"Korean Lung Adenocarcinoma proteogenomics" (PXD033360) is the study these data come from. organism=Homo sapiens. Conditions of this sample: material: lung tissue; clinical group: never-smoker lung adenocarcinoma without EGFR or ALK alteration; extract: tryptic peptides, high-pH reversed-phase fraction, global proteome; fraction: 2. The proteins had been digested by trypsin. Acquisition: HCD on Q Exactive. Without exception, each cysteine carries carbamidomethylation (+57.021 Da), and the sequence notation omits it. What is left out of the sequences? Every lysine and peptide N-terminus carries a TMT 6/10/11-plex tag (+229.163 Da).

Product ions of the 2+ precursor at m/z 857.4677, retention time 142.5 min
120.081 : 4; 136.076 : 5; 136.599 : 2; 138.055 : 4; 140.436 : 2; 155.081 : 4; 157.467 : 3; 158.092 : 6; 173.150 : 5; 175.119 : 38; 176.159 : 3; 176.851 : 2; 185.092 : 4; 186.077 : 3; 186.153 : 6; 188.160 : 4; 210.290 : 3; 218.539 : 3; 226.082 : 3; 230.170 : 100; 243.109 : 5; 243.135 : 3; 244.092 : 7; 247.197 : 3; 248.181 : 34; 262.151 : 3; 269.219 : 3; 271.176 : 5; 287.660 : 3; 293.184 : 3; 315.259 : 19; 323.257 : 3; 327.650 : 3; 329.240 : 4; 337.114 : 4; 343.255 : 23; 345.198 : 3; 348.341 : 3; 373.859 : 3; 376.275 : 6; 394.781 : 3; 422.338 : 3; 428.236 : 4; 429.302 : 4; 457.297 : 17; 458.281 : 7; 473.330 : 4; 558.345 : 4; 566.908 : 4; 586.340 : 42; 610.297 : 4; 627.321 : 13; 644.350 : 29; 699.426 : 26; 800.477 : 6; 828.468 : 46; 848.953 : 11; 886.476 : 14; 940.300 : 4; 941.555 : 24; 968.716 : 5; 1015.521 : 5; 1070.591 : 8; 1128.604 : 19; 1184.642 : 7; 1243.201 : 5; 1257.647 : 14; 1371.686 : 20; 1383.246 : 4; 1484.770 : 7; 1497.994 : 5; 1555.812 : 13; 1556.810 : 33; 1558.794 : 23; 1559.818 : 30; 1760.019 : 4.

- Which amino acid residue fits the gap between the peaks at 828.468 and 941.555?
  The gap equals 113.087 and corresponds to leucine or isoleucine (L/I), which has a residue mass of 113.084.

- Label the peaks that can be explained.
  y_1-NH3 158.092
y_1 175.119
int NE-H2O 226.082
intact tag 230.170
int NQ 243.109
int EL 243.135
int NE 244.092
y_2-NH3 271.176
a_1 315.259
b_1 343.255
a_2 429.302
b_2 457.297
a_3 558.345
b_3 586.340
y_5-NH3 627.321
y_5 644.350
b_4 699.426
a_5 800.477
b_5 828.468
prec-NH3++ 848.953
y_7 886.476
b_6 941.555
y_8 1015.521
b_7 1070.591
y_9 1128.604
b_8 1184.642
y_10 1257.647
y_11 1371.686

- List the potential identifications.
  LNELELENQNLR, probability 0.99

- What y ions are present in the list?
  y1, y5, y7, y8, y9, y10 and y11.